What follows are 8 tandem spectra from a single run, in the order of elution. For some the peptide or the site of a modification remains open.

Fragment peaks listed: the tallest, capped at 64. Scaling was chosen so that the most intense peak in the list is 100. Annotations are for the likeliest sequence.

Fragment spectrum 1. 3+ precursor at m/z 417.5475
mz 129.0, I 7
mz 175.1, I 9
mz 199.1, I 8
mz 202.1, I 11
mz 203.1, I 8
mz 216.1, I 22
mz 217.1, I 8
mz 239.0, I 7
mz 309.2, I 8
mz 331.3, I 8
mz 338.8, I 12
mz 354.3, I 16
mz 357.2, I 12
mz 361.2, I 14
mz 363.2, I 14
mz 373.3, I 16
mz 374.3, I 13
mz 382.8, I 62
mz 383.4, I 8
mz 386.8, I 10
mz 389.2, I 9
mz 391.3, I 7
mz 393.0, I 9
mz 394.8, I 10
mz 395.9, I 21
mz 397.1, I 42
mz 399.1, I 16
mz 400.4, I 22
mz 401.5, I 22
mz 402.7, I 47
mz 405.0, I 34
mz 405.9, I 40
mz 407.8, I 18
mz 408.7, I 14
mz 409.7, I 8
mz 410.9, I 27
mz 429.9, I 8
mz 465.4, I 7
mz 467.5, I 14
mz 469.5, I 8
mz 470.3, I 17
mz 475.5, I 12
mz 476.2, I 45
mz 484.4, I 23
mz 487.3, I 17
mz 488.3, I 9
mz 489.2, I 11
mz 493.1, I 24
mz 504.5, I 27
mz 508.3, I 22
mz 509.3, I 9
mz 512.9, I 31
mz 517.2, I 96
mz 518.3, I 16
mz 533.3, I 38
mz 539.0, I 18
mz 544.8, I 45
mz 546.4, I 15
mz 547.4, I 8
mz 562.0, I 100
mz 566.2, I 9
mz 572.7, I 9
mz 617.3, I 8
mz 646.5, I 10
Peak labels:
y1 +R: 175.1
y2 +W: 361.2
y3 +K(+57.02): 546.4
y4 +A: 617.3
y5^2+ +F: 382.8
y7^2+ +AD: 476.2
y8^2+ +G: 504.5
y9^2+ +D: 562.0
b5: 487.3
b9^2+: 539.0
a2: 216.1
Candidate: KDGADFAK(+57.02)WR (confidence 0.75); else none of these (confidence 0.25)

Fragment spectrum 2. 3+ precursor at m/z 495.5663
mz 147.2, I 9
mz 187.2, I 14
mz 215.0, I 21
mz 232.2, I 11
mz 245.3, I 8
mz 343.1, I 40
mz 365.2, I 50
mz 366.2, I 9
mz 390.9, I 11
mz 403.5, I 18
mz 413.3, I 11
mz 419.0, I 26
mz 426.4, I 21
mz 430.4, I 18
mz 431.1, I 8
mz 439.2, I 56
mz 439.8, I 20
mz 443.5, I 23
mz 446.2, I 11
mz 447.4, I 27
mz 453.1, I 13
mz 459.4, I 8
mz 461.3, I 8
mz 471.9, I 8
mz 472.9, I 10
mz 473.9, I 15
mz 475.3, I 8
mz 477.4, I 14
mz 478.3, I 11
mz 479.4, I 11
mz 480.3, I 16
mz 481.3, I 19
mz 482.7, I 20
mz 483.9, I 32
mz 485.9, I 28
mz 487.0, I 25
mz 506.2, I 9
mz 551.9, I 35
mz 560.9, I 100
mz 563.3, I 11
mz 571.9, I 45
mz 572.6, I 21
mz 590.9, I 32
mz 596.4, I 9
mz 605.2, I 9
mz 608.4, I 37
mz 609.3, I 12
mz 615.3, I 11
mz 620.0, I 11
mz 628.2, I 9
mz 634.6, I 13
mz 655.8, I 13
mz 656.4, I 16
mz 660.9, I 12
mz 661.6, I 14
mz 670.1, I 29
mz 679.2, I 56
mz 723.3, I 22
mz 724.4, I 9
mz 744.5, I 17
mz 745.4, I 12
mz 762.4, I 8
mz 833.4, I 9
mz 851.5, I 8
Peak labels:
y1 +K: 147.2
y3 +FA: 365.2
y4 +D: 480.3
y6 +GA: 608.4
y7 +D: 723.3
y8 +K: 851.5
y8^2+: 426.4
y10^2+ +YK: 571.9
b2 +C(+39.99)A: 215.0
b3 +Q: 343.1
b4 +Y: 506.2
b6 +KK: 762.4
b7^2+ +D: 439.2
b10^2+ +GAD: 560.9
b12^2+ +FA: 670.1
b10-H2O^2+: 551.9
y3 M+1: 366.2
y6 M+1: 609.3
y7 M+1: 724.4
Candidate: C(+39.99)AQYKKDGADFAK (confidence 0.70); else none of these (confidence 0.30)

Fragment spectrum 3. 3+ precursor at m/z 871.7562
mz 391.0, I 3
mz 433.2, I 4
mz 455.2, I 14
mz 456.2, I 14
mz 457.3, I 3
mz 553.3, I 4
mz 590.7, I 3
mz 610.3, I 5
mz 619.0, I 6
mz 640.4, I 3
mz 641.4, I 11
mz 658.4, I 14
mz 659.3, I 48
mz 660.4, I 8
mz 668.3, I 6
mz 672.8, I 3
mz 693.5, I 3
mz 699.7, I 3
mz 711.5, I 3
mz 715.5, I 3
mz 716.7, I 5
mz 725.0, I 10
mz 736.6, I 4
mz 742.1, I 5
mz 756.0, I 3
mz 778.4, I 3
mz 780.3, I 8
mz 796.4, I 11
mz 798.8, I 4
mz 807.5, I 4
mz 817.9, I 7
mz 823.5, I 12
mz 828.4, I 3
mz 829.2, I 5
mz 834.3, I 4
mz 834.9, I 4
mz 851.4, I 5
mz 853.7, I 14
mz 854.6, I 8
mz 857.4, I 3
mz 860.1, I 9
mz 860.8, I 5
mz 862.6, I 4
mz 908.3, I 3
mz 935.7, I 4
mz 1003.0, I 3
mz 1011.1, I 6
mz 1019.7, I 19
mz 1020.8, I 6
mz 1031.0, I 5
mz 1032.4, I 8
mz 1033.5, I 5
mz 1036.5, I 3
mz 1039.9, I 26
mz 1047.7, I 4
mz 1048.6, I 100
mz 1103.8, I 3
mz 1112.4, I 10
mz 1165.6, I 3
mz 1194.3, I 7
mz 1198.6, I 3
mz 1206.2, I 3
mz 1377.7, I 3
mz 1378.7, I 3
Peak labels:
y7: 851.4
y8 +K(+57.02): 1036.5
y10^2+ +LS: 619.0
y12^2+ +PD: 725.0
y15^2+ +EEY: 935.7
y18^2+ +KPQ: 1112.4
y19^3+ +Y: 796.4
b9: 1165.6
b11 +PD: 1377.7
b19^2+: 1198.6
b20^3+ +A: 823.5
b13-H2O^2+: 780.3
b11 M+1: 1378.7
Candidate: LNYKPQEEYPDLSK(+57.02)HNNHMAK (confidence 0.15); else LNYKPQEEYPDLSKHNNH(+57.02)MAK (confidence 0.10); else LNYKPQEEYPDLSKH(+57.02)NNHMAK (confidence 0.10); else LNYKPQEEYPDLSKHNNHM(+57.02)AK (confidence 0.05); else none of these (confidence 0.60)
The doubt is over which residue is modified.

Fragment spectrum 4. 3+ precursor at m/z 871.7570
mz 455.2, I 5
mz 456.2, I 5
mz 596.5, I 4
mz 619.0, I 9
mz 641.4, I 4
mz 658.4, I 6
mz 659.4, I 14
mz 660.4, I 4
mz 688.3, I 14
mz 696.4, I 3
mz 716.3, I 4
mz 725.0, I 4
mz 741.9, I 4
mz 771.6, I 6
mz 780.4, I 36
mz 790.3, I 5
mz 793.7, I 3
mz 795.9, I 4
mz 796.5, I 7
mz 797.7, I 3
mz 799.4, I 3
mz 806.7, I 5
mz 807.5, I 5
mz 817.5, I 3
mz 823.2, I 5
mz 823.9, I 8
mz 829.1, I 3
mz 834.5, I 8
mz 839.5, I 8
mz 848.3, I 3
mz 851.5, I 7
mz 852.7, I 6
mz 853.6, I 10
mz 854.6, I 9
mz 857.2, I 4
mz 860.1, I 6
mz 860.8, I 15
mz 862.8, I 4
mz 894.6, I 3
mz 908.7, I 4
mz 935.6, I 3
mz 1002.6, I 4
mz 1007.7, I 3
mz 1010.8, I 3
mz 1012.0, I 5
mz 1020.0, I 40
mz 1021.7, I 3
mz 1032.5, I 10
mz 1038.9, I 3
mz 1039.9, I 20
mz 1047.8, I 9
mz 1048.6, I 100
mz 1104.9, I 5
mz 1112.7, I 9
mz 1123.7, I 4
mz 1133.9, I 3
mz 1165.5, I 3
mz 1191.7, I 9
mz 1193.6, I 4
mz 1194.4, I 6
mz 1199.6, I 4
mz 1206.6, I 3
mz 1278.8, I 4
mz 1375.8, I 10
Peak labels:
y7: 851.5
y10^2+ +LSK(+57.02): 619.0
y12^2+ +PD: 725.0
y15^2+ +EEY: 935.6
y17^2+ +PQ: 1047.8
y19^2+ +YK: 1193.6
b8: 1002.6
b9 +Y: 1165.5
b16^2+: 1007.7
y6-H2O: 696.4
b13-H2O^2+: 780.4
Candidate: LNYKPQEEYPDLSK(+57.02)HNNHMAK (confidence 0.35); else LNYKPQEEYPDLSKH(+57.02)NNHMAK (confidence 0.15); else LNYKPQEEYPDLSKHNNH(+57.02)MAK (confidence 0.10); else LNYKPQEEYPDLSKHNNHM(+57.02)AK (confidence 0.10); else none of these (confidence 0.30)
The doubt is over which residue is modified.

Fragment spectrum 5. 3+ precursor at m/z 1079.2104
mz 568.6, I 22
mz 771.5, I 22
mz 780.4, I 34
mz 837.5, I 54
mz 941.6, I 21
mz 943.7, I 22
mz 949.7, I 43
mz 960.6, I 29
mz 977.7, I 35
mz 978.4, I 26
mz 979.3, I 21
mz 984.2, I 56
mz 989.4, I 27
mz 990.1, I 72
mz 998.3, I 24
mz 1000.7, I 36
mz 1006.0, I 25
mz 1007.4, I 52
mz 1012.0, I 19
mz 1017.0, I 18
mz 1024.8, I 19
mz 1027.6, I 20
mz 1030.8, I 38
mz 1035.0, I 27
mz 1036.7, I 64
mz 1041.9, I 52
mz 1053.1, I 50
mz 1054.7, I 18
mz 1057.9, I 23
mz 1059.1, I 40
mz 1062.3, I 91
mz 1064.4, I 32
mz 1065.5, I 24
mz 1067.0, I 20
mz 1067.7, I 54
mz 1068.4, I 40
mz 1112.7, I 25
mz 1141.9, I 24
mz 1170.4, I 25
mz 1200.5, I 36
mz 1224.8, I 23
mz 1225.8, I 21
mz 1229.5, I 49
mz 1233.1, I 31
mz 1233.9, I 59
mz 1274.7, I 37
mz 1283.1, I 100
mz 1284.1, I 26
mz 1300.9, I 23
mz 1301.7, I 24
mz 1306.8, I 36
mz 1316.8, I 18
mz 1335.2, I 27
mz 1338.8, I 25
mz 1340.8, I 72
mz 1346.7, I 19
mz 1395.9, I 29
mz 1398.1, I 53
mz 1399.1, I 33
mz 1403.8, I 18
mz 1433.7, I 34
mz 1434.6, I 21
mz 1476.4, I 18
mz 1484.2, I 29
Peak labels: -
Candidate: no confident match

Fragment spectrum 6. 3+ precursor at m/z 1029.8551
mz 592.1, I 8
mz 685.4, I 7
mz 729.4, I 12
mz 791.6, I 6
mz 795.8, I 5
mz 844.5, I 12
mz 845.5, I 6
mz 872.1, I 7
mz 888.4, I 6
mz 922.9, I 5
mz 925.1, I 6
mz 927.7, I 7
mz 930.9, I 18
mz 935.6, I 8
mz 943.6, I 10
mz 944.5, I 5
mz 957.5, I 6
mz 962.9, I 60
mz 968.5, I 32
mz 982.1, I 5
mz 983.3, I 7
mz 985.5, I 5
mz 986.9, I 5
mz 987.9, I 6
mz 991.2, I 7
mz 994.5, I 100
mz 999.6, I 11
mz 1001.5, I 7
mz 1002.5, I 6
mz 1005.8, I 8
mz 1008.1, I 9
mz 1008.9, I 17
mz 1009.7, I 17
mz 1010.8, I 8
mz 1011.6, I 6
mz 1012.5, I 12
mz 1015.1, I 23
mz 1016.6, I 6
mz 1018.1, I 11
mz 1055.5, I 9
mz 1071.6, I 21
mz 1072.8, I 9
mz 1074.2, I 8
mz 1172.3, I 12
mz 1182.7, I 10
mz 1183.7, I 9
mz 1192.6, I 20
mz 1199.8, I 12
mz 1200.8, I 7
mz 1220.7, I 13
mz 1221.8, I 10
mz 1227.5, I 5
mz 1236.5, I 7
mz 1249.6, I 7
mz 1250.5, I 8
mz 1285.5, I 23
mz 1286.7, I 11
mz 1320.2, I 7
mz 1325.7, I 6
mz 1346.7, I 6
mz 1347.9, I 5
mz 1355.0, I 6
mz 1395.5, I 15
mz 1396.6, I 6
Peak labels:
y7: 729.4
y8 +D: 844.5
y9 +V: 943.6
y11 +GA: 1071.6
y14^2+ +GIQ: 685.4
y19^2+: 991.2
y23^2+: 1249.6
y24^2+ +A: 1285.5
y26^2+ +GY: 1395.5
y26^3+: 930.9
y27^3+ +L: 968.5
b18^2+: 1008.9
b26^2+: 1355.0
y12-NH3: 1182.7
b17-H2O^2+: 935.6
b18-H2O^2+: 999.6
y8 M+1: 845.5
y12-NH3 M+1: 1183.7
Candidate: ALLGYADNQC(+57.02)KLELQGIQGAVDHAAAFGR selected as M+1 (confidence 0.70); else ALLGYADNQC(+57.02)KLELQ(+0.98)GIQGAVDHAAAFGR (confidence 0.05); else ALLGYADN(+0.98)QC(+57.02)KLELQGIQGAVDHAAAFGR (confidence 0.05); else none of these (confidence 0.20)

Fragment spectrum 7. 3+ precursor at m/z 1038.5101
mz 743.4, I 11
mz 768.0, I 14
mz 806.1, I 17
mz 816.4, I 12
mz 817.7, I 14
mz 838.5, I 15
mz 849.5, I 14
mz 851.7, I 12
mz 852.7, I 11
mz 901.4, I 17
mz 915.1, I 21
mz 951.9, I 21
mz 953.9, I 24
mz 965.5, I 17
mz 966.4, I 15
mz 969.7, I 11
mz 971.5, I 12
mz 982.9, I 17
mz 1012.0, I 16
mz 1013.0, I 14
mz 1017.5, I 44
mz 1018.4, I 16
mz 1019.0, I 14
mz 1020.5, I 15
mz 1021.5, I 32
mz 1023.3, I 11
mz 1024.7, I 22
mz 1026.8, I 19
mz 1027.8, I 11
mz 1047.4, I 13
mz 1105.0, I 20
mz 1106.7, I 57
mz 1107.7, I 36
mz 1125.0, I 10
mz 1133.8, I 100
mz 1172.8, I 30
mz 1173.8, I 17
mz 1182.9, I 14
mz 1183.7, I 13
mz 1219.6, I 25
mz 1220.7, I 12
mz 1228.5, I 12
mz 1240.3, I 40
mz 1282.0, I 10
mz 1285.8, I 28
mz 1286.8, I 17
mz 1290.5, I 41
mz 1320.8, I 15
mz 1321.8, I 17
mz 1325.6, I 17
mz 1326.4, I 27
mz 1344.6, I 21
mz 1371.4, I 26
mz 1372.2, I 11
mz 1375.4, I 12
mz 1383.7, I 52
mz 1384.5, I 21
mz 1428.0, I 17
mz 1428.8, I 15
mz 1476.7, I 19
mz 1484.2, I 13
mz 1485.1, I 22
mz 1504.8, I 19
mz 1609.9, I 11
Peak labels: -
Candidate: unidentified

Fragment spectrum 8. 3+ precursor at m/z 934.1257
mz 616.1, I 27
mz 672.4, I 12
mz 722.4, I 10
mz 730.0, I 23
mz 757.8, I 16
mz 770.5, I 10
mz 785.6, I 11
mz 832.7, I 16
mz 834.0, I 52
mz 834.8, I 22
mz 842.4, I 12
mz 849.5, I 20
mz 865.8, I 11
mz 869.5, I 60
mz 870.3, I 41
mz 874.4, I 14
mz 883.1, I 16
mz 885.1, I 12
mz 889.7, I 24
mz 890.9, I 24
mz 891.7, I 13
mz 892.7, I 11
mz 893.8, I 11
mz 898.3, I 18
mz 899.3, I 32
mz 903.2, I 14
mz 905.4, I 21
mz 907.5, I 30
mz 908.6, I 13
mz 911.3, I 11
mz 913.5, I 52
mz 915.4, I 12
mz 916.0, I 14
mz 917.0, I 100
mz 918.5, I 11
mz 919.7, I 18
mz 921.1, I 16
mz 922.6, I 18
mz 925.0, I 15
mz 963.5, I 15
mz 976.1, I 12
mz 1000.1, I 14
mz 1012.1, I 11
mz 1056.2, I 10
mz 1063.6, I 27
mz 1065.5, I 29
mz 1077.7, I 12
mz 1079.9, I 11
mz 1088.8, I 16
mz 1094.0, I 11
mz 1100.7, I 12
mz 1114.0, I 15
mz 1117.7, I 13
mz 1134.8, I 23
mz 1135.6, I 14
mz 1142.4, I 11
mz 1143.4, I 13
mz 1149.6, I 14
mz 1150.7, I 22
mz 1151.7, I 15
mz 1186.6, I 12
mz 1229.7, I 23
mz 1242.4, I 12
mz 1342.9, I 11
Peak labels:
y5: 672.4
y9: 1100.7
y10 +E: 1229.7
y11 +L: 1342.9
y13^2+ +NI: 785.6
y14^2+ +P: 834.0
y15^2+ +A: 869.5
y18^2+ +GGF: 1000.1
y21^2+ +GDE: 1150.7
b11: 1063.6
b15^2+: 730.0
b18-H2O^2+ or b10-NH3: 899.3
Candidate: DATNVGDEGGFAPNILENNEALE(+57.02)LLK (confidence 0.20); else DATNVGDEGGFAPNILENNEALELLK(+57.02) (confidence 0.10); else DATNVGDEGGFAPNILENNE(+57.02)ALELLK (confidence 0.05); else none of these (confidence 0.65)
The doubt is over which residue is modified.

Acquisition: Derived from Mus musculus. The digest was prepared with trypsin. MS2 spectra: CID, acquired on LTQ Orbitrap Elite. The fragment scans are low resolution (about ±0.5 m/z).